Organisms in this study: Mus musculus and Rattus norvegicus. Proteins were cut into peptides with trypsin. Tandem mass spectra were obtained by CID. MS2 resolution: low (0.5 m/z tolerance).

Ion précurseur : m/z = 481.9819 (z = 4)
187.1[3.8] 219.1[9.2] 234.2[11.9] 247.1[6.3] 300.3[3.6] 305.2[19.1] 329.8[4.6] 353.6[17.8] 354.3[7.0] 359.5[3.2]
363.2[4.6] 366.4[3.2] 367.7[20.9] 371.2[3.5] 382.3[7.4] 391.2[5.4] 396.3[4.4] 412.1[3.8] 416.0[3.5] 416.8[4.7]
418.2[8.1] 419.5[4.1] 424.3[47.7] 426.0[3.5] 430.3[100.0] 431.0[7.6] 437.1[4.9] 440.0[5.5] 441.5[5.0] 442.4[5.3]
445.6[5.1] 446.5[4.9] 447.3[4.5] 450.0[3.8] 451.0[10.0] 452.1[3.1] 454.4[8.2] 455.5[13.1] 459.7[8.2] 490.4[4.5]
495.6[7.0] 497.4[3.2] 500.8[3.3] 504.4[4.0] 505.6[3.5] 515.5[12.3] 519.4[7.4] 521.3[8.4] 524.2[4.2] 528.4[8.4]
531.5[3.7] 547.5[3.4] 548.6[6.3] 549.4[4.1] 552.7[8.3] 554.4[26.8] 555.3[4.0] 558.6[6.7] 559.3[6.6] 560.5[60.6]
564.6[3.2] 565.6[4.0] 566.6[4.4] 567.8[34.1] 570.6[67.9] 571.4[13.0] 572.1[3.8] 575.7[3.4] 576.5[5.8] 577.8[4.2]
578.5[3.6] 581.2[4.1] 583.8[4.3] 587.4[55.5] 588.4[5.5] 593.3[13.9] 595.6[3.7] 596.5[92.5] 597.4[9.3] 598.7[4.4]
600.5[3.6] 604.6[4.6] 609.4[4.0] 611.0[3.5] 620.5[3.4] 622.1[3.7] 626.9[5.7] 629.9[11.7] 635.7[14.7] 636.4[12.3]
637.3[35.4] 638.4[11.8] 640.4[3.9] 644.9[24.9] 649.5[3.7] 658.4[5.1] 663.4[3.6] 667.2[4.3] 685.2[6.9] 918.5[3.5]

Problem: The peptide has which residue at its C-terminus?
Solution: The residue is lysine (K).

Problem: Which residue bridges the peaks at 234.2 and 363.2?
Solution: Subtraction gives 129.0, which matches the residue mass of glutamate (E) (129.0).

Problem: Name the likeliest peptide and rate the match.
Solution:
1. FVKDFPGSEPYHSAESK (prob. 99%)

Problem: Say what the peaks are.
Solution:
- y2, 234.2
- y3, 363.2
- y5, 521.3
- y6, 658.4
- y8, 918.5
- y8^2, 459.7
- y10^2, 567.8
- y11^2, 596.5
- y12^2, 644.9
- y12^3, 430.3
- y15^3, 560.5
- b2, 247.1
- b4, 490.4
- b5, 637.3
- b6^2, 367.7
- b10^2, 552.7
- y8-18^2, 451.0
- y9-18^2, 515.5
- a2, 219.1
- y11-18^2 or y16-18^3, 587.4
- b5 13C, 638.4

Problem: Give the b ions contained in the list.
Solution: b2, b4, b5, b6 and b10.